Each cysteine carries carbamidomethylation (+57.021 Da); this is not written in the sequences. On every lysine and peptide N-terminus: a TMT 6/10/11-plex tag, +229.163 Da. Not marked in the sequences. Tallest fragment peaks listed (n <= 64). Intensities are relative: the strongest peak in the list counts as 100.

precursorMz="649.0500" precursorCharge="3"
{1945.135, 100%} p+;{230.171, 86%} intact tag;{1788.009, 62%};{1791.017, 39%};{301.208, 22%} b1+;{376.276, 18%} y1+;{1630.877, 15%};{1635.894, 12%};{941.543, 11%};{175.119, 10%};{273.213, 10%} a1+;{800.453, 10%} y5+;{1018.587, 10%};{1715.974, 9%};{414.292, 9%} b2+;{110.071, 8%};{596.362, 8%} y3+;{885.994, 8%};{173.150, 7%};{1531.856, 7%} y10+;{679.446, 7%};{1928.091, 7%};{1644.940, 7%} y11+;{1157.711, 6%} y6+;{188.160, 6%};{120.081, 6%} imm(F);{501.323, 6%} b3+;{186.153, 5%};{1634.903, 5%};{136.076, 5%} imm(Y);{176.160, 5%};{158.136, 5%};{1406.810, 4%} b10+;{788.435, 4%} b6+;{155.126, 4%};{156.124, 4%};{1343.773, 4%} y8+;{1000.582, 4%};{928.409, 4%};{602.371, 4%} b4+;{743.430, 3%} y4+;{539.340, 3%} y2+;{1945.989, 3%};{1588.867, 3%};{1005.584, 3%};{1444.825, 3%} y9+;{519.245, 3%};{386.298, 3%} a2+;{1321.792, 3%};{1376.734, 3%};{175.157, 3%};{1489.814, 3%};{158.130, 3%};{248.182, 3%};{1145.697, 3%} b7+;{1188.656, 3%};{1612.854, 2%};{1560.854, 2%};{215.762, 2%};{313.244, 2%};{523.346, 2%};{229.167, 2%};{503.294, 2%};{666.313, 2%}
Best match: ALSTGEKGFGYK - 99%
Mods: only the fixed ones
Formula: C81[13C]12H148N17[15N]3O24
Calculated monoisotopic mass: 1944.1289 Da
Organism: Homo sapiens

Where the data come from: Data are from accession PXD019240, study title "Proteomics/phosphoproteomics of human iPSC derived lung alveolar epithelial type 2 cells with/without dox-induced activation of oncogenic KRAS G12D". Species of origin: Homo sapiens. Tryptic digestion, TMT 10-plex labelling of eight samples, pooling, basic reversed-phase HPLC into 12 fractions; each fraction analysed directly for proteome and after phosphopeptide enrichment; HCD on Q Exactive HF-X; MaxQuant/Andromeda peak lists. The sample: strain: iPSC line with NKX2-1 GFP and SFTPC tdTomato reporters; material: iPSC-derived alveolar epithelial type 2 cells; genotype: doxycycline-inducible KRAS G12D in AAVS1; extract: whole proteome; tmt mix: doxycycline vs vehicle. Proteins were digested with trypsin. Analysis was carried out on Q Exactive HF-X. Charge deconvolution was applied to those fragments whose charge was readable.